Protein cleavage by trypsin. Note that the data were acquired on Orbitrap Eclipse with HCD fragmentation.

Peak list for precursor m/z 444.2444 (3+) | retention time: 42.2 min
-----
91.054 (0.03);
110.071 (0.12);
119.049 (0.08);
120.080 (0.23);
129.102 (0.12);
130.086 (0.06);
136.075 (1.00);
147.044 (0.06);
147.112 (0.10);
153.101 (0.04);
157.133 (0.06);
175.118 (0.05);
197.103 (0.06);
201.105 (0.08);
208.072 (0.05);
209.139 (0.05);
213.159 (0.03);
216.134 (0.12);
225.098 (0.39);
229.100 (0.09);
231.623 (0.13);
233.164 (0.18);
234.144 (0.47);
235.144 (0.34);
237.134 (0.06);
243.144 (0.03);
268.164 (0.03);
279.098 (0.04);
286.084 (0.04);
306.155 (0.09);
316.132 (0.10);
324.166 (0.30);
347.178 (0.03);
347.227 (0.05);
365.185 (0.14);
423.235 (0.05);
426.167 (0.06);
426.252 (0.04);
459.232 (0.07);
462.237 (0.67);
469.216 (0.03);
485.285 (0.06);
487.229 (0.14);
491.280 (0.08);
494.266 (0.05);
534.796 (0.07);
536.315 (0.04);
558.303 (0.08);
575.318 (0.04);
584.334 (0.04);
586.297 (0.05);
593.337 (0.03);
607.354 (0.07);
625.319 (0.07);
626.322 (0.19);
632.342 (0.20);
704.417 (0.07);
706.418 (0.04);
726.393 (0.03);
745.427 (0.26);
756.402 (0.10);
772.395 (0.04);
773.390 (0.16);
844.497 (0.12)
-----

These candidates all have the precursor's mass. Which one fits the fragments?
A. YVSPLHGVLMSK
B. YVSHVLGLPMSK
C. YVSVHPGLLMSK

Option B: YVSHVLGLPMSK.

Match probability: 99%
Peak identities: {"110.071": "Imm-H", "129.102": "y1-18", "130.086": "y1-17", "136.075": "Imm-Y", "147.112": "y1", "197.103": "int(SH-28)", "201.105": "int(PM-28)", "209.139": "int(HV-28)", "213.159": "int(VL)", "216.134": "y2-18", "225.098": "int(SH)", "229.100": "int(PM)", "231.623": "y4(2+)", "234.144": "y2", "235.144": "a2", "237.134": "int(HV)", "268.164": "int(GLP)", "306.155": "int(VSH-18)", "316.132": "int(PMS)", "324.166": "int(VSH)", "347.178": "y3-18", "365.185": "y3", "423.235": "int(VSHV)", "459.232": "a4", "462.237": "y4", "469.216": "b4-18", "487.229": "b4", "491.280": "y9(2+)", "534.796": "y10(2+)", "558.303": "a5", "575.318": "y5", "584.334": "y11(2+)", "586.297": "b5", "632.342": "y6", "745.427": "y7", "756.402": "b7", "844.497": "y8"}